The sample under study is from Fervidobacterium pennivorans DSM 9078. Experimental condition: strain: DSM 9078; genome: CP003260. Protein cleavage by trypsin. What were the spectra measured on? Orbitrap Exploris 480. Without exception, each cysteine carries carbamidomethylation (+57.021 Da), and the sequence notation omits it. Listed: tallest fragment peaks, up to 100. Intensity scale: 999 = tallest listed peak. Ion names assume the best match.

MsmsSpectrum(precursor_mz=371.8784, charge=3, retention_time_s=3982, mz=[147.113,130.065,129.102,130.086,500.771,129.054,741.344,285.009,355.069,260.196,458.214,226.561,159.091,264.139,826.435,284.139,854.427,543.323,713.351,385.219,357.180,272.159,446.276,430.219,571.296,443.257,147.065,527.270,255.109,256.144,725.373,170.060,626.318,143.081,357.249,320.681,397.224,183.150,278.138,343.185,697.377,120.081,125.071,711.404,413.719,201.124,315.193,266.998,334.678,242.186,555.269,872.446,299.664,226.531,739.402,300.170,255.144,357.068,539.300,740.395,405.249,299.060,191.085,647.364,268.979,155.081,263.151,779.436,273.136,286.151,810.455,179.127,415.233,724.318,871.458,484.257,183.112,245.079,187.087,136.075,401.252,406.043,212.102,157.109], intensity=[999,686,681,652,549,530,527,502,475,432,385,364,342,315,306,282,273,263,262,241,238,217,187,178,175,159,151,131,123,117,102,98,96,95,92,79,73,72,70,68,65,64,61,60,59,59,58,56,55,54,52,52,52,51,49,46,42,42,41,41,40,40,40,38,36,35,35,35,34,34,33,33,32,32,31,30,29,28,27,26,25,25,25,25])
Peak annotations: 147.113 = y1 | 260.196 = y2 | 446.276 = y3 | 543.323 = y4 | 443.257 = y6++ | 500.771 = y7++ | 385.219 = b3 | 571.296 = b4 | 286.151 = b4++ | 334.678 = b5++ | 854.427 = b6 | 484.257 = b7++ | 129.102 = y1-H2O | 130.086 = y1-NH3 | 242.186 = y2-H2O | 201.124 = a2 | 826.435 = a6 | 397.224 = internal PWL | 458.214 = internal DRW | 555.269 = internal DRWP | 626.318 = internal RWPW | 159.091 = imm. W
Suggested sequence: LDRWPWLK
Chance of being right: 99%
Cleavages seen: 7 of 7
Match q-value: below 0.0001
Taxon: Fervidobacterium pennivorans
Precursor neutral mass: 1112.613 Da
Order taken from the database: none